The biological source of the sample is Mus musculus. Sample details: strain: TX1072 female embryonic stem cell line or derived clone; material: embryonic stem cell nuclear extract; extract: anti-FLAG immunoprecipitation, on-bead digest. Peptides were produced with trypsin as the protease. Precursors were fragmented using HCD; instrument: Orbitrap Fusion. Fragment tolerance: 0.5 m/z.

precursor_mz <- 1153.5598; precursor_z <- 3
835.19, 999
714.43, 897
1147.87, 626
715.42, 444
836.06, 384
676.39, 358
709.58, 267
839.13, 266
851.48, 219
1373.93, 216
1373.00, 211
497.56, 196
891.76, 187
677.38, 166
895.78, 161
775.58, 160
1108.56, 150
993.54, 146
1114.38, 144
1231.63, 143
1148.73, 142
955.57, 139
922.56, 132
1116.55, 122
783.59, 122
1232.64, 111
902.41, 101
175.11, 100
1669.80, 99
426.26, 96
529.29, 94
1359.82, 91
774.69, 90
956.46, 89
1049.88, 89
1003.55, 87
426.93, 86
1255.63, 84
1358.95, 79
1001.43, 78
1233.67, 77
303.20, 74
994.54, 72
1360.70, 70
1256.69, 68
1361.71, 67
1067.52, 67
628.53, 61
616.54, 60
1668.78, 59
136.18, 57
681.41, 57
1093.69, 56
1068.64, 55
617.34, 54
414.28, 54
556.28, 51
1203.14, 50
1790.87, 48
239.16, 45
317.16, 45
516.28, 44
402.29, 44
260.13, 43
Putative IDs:
1) VRAAMFPETLDEGMQIPSTQFDAAHPTNVQR as its M+1 isotope (low)
2) VRAAMFPETLDEGMQ[+0.9840]IPSTQFDAAHPTNVQR (very low)
Assigned peaks under the best match:
175.11 y1
239.16 b2-NH3
303.20 y2
402.29 y3
426.26 y7++
497.56 y9++
516.28 y4
529.29 b5
616.54 b11++
628.53 y11++
676.39 b6
677.38 b6 13C
709.58 b13++
714.43 y6
715.42 y6 13C
835.19 y15++
839.13 b15++
851.48 y7
891.76 y16++
895.78 b16++ or y24+++
902.41 b8
922.56 y8
955.57 y17++
993.54 y9
994.54 y9 13C
1003.55 b9
1049.88 y19++
1108.56 y10
1114.38 y20++ or y30-H2O+++
1116.55 b10
1231.63 b11
1232.64 b11 13C
1255.63 y11
1256.69 y11 13C
1360.70 b12
1361.71 b12 13C
1373.00 b25++
1668.78 y15